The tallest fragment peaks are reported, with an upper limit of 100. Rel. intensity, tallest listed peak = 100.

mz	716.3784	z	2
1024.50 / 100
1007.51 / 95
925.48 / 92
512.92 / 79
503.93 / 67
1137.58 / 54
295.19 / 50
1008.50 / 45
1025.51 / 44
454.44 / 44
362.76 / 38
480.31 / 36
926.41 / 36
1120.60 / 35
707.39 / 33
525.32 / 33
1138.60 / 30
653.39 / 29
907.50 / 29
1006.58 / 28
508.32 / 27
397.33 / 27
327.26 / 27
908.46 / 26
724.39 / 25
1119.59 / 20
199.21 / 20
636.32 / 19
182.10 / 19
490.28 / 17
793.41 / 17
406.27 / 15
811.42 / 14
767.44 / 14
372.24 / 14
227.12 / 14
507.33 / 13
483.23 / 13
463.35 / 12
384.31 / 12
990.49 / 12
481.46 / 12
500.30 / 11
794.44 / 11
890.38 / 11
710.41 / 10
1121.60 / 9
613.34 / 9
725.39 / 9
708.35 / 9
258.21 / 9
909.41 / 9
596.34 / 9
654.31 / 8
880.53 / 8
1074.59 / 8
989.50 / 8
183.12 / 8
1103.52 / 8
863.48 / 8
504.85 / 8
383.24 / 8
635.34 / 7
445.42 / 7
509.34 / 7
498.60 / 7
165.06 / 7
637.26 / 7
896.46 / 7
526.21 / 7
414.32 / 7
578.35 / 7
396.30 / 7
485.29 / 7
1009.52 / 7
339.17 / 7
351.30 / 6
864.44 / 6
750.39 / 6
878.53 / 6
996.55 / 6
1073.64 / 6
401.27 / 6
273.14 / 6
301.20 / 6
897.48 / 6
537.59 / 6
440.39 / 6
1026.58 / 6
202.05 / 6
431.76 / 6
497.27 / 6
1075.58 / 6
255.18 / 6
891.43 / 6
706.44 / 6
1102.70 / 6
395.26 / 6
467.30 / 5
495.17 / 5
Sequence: QEGPIQASNVLIY [high]
Modified residues: none; Elemental formula: C64H102N16O21; Theoretical neutral mass: 1430.7405 Da; Intensity explained: 55%; Bonds covered: 9 of 12; Observed mass: 1430.742 Da; Residues the ladder does not order: Q1-E2, G3-I5
Fragment matches: 165.06 [y1-NH3]; 182.10 [y1]; 258.21 [b2]; 295.19 [y2]; 395.26 [b4-NH3]; 497.27 [a5]; 507.33 [y4]; 508.32 [b5-NH3]; 509.34 [b5-NH3+i]; 525.32 [b5]; 526.21 [b5+i]; 635.34 [b6-H2O]; 636.32 [b6-NH3]; 637.26 [b6-NH3+i]; 653.39 [b6]; 654.31 [b6+i]; 706.44 [b7-H2O]; 707.39 [parent-H2O²⁺]; 724.39 [b7]; 725.39 [b7+i]; 793.41 [b8-H2O]; 794.44 [b8-H2O+i]; 811.42 [b8]; 907.50 [y8 or b9-H2O]; 925.48 [b9]; 926.41 [b9+i]; 996.55 [a10]; 1006.58 [b10-H2O]; 1007.51 [b10-NH3]; 1008.50 [b10-NH3+i]; 1024.50 [b10]; 1025.51 [b10+i]; 1119.59 [b11-H2O]; 1120.60 [b11-NH3]; 1121.60 [b11-NH3+i]; 1137.58 [b11]; 1138.60 [b11+i]

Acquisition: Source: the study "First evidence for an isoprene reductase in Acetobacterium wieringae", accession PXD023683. Recorded for this sample: organism: enrichment culture (Acetobacterium wieringae and Comamonas sp.); material: cells; medium: H2/bicarbonate minimal medium; treatment: no isoprene; time: 10 days. Protein cleavage by trypsin. For these measurements the instrument was Orbitrap Fusion Lumos and fragmentation was done by HCD. Expect fragment mass errors of up to 0.5 m/z.